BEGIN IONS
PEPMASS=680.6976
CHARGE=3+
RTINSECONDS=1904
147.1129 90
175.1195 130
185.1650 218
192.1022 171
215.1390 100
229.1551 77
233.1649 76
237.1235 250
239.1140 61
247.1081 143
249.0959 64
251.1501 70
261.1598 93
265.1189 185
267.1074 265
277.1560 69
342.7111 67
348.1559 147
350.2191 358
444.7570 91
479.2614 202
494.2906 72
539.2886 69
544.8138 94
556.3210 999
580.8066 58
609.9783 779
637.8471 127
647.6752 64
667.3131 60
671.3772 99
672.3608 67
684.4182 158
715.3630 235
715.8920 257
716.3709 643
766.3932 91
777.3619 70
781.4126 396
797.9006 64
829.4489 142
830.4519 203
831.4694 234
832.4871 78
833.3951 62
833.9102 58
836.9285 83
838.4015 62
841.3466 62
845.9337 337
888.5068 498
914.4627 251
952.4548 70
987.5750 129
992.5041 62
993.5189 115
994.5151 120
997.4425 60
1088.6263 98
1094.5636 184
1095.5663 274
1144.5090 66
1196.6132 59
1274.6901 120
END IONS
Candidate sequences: {"VIHEMGVGETVGFKPAGGVR": "secure"}
Mods: none
Chemical formula: C90H146N26O26S
Calculated monoisotopic mass: 2039.0622 Da
Matched intensity: 58%
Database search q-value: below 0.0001
Protein match: Deoxyribose-phosphate aldolase (deoC, Q7N932)
Position in protein: 188-207
Taxon: Photorhabdus laumondii
Interpreted peaks: 175.1195 [y(1)], 185.1650 [a(2)], 239.1140 [int(HE-CO)], 249.0959 [int(HE-H2O)], 251.1501 [int(IH)], 267.1074 [int(HE)], 342.7111 [y(7) 2+], 350.2191 [b(3)], 444.7570 [y(9) 2+], 479.2614 [b(4)], 494.2906 [y(10) 2+], 539.2886 [y(6)-NH3], 544.8138 [y(11) 2+], 556.3210 [y(6)], 609.9783 [y(18) 3+], 637.8471 [y(13) 2+], 647.6752 [y(19) 3+], 684.4182 [y(7)], 715.8920 [y(15) 2+], 766.3932 [b(7)], 781.4126 [y(16) 2+], 836.9285 [y(17)-H2O 2+], 845.9337 [y(17) 2+], 888.5068 [y(9)], 914.4627 [y(18) 2+], 952.4548 [b(9)], 987.5750 [y(10)], 1088.6263 [y(11)], 1274.6901 [y(13)]

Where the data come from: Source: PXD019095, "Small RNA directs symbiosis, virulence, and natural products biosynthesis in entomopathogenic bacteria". In terms of species, the sample is from Photorhabdus laumondii. Cleaved with trypsin. Instrument = Q Exactive.